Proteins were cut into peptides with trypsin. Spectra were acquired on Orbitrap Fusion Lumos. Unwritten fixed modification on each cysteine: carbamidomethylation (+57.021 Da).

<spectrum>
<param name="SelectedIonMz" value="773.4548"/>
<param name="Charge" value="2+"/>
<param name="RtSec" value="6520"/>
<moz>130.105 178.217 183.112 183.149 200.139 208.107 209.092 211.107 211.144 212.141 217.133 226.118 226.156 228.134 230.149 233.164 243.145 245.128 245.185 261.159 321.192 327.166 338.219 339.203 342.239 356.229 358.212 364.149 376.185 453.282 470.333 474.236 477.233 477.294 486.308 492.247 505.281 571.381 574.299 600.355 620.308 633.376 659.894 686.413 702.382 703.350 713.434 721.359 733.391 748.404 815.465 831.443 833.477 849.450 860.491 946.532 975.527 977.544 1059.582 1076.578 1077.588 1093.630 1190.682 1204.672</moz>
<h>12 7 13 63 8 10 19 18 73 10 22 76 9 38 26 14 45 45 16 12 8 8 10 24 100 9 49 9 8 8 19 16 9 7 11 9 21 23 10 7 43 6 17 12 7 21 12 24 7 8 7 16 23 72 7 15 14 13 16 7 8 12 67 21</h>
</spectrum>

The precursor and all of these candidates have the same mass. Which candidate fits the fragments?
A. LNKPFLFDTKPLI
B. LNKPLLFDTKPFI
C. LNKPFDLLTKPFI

Option A. Tally of matched b and y ions: 17 for A, 6 for B and 7 for C.

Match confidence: firm, 99%
Fragment assignments: y(2) (245.185) | y(3) (342.239) | y(4) (470.333) | y(5) (571.381) | y(6) (686.413) | y(7) (833.477) | y(9) (1093.630) | y(10) (1190.682) | y(11)++ (659.894) | b(2) (228.134) | b(3) (356.229) | b(4) (453.282) | b(5) (600.355) | b(6) (713.434) | b(8) (975.527) | b(9) (1076.578) | b(10) (1204.672) | y(7)-H2O (815.465) | b(2)-NH3 (211.107) | b(3)-H2O (338.219) | b(3)-NH3 (339.203) | a(2) (200.139) | internal-PFL (358.212) | internal-FDT (364.149) | internal-LFD (376.185) | internal-LFDT (477.233) | internal-KPFL (486.308) | internal-FDTK (492.247) | internal-PFLF (505.281) | internal-PFLFD (620.308) | internal-PFLFDT (721.359) | b(9) isotope (1077.588)